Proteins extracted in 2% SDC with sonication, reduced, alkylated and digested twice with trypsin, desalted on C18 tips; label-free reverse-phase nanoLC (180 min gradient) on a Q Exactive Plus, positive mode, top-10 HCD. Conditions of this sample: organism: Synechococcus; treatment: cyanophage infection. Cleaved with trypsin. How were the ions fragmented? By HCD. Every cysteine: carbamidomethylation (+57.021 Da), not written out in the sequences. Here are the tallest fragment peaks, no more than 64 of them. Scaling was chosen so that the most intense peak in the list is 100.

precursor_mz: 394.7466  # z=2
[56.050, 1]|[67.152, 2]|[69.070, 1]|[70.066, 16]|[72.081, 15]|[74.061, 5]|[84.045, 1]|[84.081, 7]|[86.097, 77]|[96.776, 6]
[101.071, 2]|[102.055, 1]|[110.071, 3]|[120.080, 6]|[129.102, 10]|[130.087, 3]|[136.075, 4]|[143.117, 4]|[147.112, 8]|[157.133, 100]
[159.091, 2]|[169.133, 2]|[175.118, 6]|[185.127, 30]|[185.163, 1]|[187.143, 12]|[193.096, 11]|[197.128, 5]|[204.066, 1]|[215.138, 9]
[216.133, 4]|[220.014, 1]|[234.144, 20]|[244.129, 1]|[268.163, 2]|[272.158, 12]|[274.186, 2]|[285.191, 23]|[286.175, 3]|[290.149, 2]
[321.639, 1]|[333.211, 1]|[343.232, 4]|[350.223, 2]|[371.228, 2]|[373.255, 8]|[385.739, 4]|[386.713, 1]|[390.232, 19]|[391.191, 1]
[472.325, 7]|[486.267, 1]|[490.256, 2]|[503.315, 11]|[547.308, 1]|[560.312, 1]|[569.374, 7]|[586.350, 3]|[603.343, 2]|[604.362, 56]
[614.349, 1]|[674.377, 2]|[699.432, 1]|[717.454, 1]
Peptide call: AITLGVSK, 0.99
Modified residues: none
Calculated mass: 787.4804 Da
Precursor error: -2.2 ppm
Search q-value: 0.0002
Measured neutral mass: 787.479 Da
Order not fixed by the main ion series: A1-I2
Peak assignments:
[56.050, 1] <none>|[67.152, 2] <none>|[69.070, 1] <none>|[70.066, 16] <none>|[72.081, 15] <immonium V>|[74.061, 5] <immonium T>|[84.045, 1] <none>|[84.081, 7] <immonium K-NH3>|[86.097, 77] <immonium L/I>|[96.776, 6] <none>
[101.071, 2] <none>|[102.055, 1] <none>|[110.071, 3] <none>|[120.080, 6] <none>|[129.102, 10] <y1-H2O>|[130.087, 3] <y1-NH3>|[136.075, 4] <none>|[143.117, 4] <none>|[147.112, 8] <y1>|[157.133, 100] <a2>
[159.091, 2] <none>|[169.133, 2] <none>|[175.118, 6] <none>|[185.127, 30] <b2>|[185.163, 1] <none>|[187.143, 12] <int(IT-CO)>|[193.096, 11] <none>|[197.128, 5] <int(IT-H2O)>|[204.066, 1] <none>|[215.138, 9] <int(IT)>
[216.133, 4] <y2-H2O>|[220.014, 1] <none>|[234.144, 20] <y2>|[244.129, 1] <int(GVS)>|[268.163, 2] <b3-H2O>|[272.158, 12] <int(TLG)>|[274.186, 2] <none>|[285.191, 23] <none>|[286.175, 3] <b3>|[290.149, 2] <none>
[321.639, 1] <none>|[333.211, 1] <y3>|[343.232, 4] <none>|[350.223, 2] <y7-H2O^2>|[371.228, 2] <int(TLGV)>|[373.255, 8] <none>|[385.739, 4] <prec-H2O^2>|[386.713, 1] <none>|[390.232, 19] <y4>|[391.191, 1] <none>
[472.325, 7] <none>|[486.267, 1] <none>|[490.256, 2] <none>|[503.315, 11] <y5>|[547.308, 1] <none>|[560.312, 1] <none>|[569.374, 7] <none>|[586.350, 3] <y6-H2O>|[603.343, 2] <none>|[604.362, 56] <y6>
[614.349, 1] <none>|[674.377, 2] <none>|[699.432, 1] <y7-H2O>|[717.454, 1] <none>